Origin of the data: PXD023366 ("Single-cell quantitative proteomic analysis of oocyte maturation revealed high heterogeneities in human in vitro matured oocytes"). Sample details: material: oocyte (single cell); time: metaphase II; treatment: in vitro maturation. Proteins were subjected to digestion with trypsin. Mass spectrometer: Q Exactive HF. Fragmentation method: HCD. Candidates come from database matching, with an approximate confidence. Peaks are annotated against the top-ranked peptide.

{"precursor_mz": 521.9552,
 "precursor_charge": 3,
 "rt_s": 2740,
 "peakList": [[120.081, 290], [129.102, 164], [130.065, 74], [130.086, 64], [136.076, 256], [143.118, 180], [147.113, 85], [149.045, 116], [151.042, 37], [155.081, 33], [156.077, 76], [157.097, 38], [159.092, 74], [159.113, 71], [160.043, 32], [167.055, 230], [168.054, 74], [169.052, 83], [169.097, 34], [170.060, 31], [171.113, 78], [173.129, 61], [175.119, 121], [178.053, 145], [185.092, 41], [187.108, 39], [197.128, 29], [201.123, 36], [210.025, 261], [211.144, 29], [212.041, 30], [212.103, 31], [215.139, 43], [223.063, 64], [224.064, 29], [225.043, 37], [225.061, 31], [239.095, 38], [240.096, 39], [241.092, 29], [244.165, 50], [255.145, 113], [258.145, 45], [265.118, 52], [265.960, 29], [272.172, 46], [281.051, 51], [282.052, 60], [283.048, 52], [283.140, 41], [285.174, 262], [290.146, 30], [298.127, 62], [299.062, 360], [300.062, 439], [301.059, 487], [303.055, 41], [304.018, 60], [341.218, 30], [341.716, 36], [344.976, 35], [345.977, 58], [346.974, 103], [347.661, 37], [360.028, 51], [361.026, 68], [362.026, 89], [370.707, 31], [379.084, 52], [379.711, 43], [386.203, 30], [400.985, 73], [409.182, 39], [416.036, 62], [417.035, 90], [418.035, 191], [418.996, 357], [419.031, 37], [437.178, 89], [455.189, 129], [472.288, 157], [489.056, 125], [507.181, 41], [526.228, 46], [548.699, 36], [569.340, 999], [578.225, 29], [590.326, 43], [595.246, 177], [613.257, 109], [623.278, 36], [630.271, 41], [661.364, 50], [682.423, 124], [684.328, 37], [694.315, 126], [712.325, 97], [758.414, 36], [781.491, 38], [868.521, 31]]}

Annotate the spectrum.
143.118 a2; 171.113 b2; 175.119 y1; 212.103 int. PGG; 255.145 y2-17; 258.145 int. ASV; 272.172 y2; 283.140 int. PGGA; 285.174 y5(2+); 341.716 y6(2+); 455.189 int. PGGAGD; 472.288 y4; 569.340 y5; 682.423 y6; 781.491 y7; 868.521 y8

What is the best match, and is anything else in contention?
AVPGGAGDASVLPSLPR
Chance of being right: 0.99

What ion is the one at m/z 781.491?
m/z 781.491 is identified as y7, representing the last 7 residues (VLPSLPR), charge 1+.

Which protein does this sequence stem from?
Regulator of microtubule dynamics protein 3 (RMDN3, Q96TC7), residues 68 to 84.

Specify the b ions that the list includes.
b2.